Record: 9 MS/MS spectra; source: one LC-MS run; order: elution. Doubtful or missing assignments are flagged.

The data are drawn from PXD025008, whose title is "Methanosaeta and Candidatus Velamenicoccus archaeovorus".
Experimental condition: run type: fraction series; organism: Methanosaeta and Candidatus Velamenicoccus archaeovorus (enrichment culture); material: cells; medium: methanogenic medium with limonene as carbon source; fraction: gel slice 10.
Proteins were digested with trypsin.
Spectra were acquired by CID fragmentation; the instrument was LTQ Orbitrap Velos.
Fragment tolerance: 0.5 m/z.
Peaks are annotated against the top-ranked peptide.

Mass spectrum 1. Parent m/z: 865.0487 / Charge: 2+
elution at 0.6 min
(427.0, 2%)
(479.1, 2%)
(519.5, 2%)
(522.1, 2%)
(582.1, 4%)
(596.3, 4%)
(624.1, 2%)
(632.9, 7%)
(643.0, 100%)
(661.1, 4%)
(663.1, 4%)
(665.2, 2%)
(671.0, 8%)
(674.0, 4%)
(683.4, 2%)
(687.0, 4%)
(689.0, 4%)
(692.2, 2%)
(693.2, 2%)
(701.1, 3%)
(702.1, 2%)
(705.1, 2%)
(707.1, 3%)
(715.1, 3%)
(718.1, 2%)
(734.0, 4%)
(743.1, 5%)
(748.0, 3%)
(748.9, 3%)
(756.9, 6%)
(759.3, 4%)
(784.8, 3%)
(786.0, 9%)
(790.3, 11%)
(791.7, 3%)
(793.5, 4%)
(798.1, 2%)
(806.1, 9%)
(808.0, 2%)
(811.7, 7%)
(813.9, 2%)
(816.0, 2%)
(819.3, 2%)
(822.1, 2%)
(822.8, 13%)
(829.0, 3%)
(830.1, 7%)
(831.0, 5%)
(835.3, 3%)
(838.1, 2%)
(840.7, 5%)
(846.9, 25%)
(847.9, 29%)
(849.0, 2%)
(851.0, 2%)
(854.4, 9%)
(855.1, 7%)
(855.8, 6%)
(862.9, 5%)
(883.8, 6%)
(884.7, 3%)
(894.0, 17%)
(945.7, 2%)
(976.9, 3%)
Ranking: not identified

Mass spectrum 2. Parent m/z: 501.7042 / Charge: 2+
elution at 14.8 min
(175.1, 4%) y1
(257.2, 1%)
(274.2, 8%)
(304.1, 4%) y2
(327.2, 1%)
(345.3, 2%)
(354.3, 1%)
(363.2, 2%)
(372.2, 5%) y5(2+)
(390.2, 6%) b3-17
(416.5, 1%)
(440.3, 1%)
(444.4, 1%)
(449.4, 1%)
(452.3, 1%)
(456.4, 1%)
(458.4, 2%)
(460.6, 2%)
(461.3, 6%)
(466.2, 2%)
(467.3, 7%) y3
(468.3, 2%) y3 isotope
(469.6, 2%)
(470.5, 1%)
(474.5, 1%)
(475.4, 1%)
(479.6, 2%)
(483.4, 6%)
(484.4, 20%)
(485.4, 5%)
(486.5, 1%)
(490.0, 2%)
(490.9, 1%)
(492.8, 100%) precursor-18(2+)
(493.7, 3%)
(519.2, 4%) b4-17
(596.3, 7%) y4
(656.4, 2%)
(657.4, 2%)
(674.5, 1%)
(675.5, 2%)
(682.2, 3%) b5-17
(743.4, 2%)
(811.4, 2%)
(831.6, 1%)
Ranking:
* QMM(+15.99)EYER (confidence 90%)
Mods: oxidation on M3
Precursor error: -0.8 ppm
Intensity explained: 61%
Bond coverage: 5 of 6

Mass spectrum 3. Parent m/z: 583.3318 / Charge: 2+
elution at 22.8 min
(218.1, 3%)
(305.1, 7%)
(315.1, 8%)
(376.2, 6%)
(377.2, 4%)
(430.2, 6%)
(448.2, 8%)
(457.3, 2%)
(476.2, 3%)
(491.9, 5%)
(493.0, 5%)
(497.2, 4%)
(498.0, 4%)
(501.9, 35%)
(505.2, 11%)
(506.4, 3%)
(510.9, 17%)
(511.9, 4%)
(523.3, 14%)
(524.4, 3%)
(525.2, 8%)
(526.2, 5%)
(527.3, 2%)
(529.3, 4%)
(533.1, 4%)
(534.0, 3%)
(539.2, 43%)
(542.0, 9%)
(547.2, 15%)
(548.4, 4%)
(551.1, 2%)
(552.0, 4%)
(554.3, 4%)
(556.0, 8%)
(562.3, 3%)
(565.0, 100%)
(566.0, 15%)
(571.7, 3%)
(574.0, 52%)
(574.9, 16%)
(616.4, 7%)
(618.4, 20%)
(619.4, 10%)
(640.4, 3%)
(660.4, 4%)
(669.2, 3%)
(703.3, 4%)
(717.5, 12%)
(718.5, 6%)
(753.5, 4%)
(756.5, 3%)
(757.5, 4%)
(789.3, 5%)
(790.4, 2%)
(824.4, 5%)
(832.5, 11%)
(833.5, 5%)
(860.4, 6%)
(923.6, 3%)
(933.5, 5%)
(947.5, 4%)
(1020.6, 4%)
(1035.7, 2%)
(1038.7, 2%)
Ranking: no reliable match

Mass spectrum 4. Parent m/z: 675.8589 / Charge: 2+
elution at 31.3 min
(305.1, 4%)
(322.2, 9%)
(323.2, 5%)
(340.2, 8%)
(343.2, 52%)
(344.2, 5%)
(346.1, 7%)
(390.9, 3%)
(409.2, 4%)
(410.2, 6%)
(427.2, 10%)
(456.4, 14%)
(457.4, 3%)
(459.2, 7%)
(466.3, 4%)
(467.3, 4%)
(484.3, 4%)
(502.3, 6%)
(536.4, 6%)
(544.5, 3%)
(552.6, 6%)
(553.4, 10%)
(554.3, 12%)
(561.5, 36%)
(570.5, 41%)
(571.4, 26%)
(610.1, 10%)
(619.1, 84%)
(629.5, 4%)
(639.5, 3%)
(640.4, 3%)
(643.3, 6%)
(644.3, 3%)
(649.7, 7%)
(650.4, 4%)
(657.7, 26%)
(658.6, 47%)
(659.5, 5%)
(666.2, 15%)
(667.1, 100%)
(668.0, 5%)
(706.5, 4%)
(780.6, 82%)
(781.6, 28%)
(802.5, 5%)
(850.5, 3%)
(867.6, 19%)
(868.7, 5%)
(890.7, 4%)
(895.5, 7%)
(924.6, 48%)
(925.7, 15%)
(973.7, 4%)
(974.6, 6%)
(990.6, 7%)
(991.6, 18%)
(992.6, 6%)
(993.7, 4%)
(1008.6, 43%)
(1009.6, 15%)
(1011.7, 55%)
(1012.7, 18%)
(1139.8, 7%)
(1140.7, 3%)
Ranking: none found

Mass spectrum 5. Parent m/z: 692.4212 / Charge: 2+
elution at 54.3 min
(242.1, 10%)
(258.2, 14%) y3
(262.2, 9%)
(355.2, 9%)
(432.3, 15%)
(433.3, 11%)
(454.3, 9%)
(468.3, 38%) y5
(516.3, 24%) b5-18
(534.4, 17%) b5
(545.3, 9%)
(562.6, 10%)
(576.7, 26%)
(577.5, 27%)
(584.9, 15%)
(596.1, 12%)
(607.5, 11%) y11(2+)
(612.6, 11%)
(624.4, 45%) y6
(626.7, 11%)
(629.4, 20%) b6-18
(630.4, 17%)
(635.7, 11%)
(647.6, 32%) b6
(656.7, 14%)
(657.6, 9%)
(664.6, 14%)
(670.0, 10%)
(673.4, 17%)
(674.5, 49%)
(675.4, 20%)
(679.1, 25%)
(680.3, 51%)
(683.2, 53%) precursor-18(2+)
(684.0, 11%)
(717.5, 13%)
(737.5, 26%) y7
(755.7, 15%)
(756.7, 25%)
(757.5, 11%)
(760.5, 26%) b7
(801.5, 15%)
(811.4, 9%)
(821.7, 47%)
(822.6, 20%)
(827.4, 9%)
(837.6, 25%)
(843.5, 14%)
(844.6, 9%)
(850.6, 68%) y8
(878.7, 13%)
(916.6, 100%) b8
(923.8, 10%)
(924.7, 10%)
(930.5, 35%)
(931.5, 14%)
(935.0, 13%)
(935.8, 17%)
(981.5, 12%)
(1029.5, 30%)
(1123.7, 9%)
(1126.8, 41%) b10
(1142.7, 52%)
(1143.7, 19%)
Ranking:
* AVYTVIIRPLPAA (confidence 98%)
Mods: none
Precursor error: -0.5 ppm
Intensity explained: 37%
Bond coverage: 6 of 12

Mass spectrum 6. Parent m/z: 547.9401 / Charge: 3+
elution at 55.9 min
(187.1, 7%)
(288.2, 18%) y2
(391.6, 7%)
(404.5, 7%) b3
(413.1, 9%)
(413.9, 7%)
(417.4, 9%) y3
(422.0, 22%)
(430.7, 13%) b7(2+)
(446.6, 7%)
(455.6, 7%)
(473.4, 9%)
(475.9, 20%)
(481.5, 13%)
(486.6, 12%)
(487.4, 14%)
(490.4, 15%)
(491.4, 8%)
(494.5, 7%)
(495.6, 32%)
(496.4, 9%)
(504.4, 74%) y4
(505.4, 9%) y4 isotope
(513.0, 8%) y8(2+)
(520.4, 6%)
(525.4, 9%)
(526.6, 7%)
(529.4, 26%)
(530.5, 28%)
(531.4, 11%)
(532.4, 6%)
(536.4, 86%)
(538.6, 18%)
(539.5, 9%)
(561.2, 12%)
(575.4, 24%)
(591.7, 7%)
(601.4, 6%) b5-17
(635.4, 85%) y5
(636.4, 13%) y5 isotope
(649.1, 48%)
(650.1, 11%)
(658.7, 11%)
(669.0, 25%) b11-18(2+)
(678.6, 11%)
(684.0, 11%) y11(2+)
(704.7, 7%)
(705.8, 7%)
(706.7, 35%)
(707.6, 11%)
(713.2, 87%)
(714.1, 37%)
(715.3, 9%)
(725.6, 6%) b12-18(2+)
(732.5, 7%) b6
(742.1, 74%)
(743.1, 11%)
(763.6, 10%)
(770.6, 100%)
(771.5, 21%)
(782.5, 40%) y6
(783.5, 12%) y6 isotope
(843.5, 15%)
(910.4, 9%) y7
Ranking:
* QFKDVNQFMSELR (confidence 99%)
Mods: none
Precursor error: +0.2 ppm
Intensity explained: 27%
Bond coverage: 9 of 12

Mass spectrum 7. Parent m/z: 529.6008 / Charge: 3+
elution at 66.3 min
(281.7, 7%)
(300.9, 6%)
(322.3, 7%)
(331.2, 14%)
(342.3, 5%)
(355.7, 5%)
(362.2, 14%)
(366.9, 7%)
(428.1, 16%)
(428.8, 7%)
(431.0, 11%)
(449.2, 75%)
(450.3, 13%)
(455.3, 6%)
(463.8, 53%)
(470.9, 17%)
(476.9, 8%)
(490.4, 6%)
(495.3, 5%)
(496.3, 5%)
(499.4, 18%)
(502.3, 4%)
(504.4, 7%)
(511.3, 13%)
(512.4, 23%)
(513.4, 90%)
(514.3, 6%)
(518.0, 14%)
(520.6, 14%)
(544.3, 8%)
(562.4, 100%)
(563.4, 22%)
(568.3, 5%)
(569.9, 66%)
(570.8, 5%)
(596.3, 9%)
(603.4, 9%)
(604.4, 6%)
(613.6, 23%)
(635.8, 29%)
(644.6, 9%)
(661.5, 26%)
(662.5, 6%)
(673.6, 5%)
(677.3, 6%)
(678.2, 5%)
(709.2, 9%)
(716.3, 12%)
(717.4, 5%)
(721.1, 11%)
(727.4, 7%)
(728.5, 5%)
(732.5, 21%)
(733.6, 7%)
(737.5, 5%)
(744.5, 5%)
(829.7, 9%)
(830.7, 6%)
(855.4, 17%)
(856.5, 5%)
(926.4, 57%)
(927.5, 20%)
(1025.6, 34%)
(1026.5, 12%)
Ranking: not identified

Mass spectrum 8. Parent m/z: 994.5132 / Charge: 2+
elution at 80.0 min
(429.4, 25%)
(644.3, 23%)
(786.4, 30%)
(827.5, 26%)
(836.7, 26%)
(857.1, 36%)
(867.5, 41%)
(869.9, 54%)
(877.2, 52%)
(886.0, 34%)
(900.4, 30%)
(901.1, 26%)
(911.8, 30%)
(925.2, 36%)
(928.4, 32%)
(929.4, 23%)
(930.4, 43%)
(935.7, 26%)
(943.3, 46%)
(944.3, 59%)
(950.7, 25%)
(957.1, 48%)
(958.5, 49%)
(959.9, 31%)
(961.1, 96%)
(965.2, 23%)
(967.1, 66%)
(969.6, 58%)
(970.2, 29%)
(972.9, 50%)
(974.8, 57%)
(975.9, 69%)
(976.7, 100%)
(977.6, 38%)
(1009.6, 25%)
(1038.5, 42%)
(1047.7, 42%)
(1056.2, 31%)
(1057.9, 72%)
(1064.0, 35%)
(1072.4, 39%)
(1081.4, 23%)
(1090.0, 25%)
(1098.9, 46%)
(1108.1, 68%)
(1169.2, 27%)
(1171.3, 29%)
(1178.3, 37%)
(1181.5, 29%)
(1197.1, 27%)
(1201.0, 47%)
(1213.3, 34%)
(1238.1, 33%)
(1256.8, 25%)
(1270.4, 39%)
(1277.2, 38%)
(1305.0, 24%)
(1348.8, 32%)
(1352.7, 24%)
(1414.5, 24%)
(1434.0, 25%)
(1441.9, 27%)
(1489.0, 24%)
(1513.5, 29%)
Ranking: unknown

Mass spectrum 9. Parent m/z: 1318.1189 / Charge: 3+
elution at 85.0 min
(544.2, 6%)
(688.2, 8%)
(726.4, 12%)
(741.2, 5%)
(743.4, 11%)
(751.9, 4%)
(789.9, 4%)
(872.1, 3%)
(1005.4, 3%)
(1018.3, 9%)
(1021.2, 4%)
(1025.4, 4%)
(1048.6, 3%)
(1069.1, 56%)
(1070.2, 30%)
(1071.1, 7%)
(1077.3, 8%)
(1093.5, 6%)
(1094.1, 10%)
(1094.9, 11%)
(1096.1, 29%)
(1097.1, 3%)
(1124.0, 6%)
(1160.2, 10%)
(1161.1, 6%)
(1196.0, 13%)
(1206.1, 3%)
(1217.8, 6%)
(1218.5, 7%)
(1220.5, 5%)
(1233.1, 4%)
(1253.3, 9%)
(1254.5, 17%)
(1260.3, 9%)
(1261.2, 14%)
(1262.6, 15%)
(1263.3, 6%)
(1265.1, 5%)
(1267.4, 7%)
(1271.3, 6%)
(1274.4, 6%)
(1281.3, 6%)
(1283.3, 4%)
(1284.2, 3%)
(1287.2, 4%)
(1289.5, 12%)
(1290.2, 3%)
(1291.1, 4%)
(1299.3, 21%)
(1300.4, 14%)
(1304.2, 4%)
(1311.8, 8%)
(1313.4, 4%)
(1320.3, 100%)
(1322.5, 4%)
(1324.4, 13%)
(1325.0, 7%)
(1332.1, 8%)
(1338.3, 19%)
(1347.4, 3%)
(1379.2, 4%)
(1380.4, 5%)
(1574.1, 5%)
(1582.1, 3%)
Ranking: unassigned